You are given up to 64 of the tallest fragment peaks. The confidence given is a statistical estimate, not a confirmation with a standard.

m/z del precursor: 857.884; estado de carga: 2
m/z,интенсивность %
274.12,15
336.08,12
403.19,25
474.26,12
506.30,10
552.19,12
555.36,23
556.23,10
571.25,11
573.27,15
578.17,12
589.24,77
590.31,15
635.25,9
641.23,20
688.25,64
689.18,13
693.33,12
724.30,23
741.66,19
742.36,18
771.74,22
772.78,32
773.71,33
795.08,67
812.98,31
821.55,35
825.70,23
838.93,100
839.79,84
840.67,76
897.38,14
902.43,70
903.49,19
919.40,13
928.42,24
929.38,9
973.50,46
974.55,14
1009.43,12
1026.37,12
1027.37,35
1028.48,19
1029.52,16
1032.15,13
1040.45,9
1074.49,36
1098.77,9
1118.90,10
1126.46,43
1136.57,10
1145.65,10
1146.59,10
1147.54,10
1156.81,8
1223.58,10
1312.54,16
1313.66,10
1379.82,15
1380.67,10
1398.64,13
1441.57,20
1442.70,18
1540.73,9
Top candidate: (cam)-DYSM(ox)ATADVVDAEVR (favoured); D(cam)YSM(ox)ATADVVDAEVR (outside chance)
Explained peaks, taking the likeliest candidate:
| m/z | ion |
|---|---|
| 274.12 | y(2) |
| 336.08 | b(2) |
| 403.19 | y(3) |
| 474.26 | y(4) |
| 552.19 | b(4)-H2O |
| 571.25 | y(5)-H2O |
| 573.27 | y(11)++ |
| 589.24 | y(5) |
| 590.31 | y(5) isotope |
| 641.23 | b(5) |
| 688.25 | y(6) |
| 689.18 | y(6) isotope |
| 724.30 | b(6)-H2O |
| 742.36 | b(6) |
| 771.74 | y(14)++ |
| 902.43 | y(8) |
| 903.49 | y(8) isotope |
| 928.42 | b(8) |
| 929.38 | b(8) isotope |
| 973.50 | y(9) |
| 974.55 | y(9) isotope |
| 1009.43 | b(9)-H2O |
| 1027.37 | b(9) |
| 1028.48 | b(9) isotope |
| 1074.49 | y(10) |
| 1126.46 | b(10) |
| 1145.65 | y(11) |
| 1312.54 | b(12) |
| 1313.66 | b(12) isotope |
| 1441.57 | b(13) |
| 1442.70 | b(13) isotope |
| 1540.73 | b(14) |

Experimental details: The sample was taken from Populus tremula x Populus alba. The sample: strain: INRA 717-1B4; material: leaf; extract: chitin bead affinity pull-down, SDS-PAGE gel slice in-gel tryptic digest. Digestion protease: trypsin. Data acquired on LTQ Orbitrap Velos. Fragment tolerance: 0.5 m/z.